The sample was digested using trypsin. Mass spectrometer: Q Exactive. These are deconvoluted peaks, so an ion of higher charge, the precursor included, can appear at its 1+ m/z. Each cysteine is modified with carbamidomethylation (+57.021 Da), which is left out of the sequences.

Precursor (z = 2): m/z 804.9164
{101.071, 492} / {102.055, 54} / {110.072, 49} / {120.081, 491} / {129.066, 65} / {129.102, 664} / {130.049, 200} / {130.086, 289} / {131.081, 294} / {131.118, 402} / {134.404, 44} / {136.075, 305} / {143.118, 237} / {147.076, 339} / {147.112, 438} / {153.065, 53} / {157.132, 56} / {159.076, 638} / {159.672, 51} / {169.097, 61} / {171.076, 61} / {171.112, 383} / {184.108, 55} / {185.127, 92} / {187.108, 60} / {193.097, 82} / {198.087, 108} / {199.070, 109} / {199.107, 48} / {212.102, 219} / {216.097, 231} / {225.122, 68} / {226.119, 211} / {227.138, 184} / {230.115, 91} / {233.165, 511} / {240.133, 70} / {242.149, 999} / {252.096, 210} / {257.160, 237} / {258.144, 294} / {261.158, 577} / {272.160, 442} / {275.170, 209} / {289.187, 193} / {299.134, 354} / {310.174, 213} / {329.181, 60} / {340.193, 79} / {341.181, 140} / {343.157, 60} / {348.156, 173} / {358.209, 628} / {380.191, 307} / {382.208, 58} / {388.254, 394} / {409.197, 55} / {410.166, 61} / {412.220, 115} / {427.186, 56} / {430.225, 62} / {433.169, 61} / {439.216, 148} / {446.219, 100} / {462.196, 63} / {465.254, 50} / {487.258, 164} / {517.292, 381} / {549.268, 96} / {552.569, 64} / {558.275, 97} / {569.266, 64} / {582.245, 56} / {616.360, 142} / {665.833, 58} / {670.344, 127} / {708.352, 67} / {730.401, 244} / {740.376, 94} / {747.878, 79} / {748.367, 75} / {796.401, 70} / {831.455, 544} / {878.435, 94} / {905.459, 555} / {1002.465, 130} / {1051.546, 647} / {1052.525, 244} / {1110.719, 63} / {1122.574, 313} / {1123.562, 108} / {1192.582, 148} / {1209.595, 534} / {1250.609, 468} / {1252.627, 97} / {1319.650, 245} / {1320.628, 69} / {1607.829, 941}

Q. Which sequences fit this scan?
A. {"SALQSAGYTNVEIQK": "firm, 99%"}

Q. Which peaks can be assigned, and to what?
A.
imm. Q 101.071
imm. E 102.055
y1-18 129.102
y1-17 130.086
a2 131.081
imm. Y 136.075
y1 147.112
b2 159.076
internal-SAG-18 198.087
internal-SAG 216.097
y2-18 257.160
y2-17 258.144
b3 272.160
y2 275.170
internal-LQS 329.181
internal-NVE 343.157
b4-18 382.208
y3 388.254
b5 487.258
y4 517.292
y5 616.360
y6 730.401
p-17^2+ 796.401
y7 831.455
y9 1051.546
y10 1122.574
y11-17 1192.582
y11 1209.595
y12-18 1319.650
y12-17 1320.628

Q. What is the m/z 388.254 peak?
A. m/z 388.254: y3, the last 3 residues (IQK), charge 1+.

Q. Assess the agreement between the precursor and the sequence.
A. Against the calculated m/z of 804.9150, the error is +1.7 ppm.

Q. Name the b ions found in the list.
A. b2, b3 and b5.